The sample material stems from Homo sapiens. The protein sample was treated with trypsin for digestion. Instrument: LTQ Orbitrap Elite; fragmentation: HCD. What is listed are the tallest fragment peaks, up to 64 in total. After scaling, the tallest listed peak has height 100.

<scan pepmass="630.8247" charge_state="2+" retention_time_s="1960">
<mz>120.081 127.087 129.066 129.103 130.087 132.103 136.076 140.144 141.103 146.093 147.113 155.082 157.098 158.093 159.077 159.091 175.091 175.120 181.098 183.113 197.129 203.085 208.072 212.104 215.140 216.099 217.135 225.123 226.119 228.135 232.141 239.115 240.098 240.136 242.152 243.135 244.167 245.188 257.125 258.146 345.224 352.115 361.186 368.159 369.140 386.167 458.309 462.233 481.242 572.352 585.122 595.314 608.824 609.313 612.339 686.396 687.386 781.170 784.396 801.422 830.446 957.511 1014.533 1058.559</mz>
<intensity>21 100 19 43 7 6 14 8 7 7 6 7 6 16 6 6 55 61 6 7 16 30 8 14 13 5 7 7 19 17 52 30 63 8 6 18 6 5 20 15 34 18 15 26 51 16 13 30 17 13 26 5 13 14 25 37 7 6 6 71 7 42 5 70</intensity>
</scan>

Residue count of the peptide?
It contains 11 residues.

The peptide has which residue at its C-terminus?
Arginine (R)

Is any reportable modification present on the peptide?
Yes. On the peptide: formylation on K4.

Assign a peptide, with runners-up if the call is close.
AMTK[+27.9949]DNNLLGR
Conf.: probable
Lower-ranked matches: none

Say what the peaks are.
* 175.120 = y1
* 232.141 = y2
* 345.224 = y3
* 458.309 = y4
* 572.352 = y5
* 686.396 = y6
* 801.422 = y7
* 957.511 = y8
* 1058.559 = y9
* 203.085 = b2
* 158.093 = y1-NH3
* 784.396 = y7-NH3
* 175.091 = a2
* 386.167 = int K[+27.9949]DN

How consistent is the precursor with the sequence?
Calculation gives m/z 630.8219, hence an error of +4.5 ppm.

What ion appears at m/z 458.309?
m/z: 458.309 | Ion: y4 | Description: the last 4 residues (LLGR), charge 1+